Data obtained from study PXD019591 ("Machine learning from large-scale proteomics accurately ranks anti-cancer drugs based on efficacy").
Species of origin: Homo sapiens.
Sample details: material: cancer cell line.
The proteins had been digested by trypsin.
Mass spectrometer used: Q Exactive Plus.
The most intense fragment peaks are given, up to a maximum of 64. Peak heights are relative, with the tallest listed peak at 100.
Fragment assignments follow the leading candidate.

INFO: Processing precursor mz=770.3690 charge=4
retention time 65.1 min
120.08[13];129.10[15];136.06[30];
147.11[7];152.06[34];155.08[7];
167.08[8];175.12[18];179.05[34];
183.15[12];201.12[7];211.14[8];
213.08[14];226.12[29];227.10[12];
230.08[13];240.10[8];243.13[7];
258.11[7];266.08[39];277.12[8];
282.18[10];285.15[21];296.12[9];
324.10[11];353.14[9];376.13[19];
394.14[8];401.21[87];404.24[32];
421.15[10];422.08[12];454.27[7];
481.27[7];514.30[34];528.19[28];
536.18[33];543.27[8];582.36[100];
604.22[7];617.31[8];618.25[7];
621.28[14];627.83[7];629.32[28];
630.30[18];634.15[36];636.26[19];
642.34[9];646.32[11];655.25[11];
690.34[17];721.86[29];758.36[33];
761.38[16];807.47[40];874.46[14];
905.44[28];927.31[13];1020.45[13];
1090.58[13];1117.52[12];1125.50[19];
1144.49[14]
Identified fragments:
- 147.11: y1
- 582.36: y5
- 807.47: y7
- 404.24: y7(2+)
- 1090.58: y10
- 201.12: b2
- 617.31: b6
- 1144.49: b11
- 129.10: y1-H2O
- 721.86: y14-H3PO4(2+)
- 282.18: int(PLA)
- 528.19: int(PEEGD)
Peptide call: LSLTSDPEEGDPLALGPES(+79.97)PGEPQPPQLK
Certainty: 90%
Also possible: none in contention
Chemical formula: C131H209N32O51P | Monoisotopic mass: 3077.4482 Da | Precursor error: -0.4 ppm | Cleavages seen: 7 of 28 | From protein: FK506-binding protein 15 (FKBP15, Q5T1M5) | Taxon: Homo sapiens | Precursor neutral mass: 3077.447 Da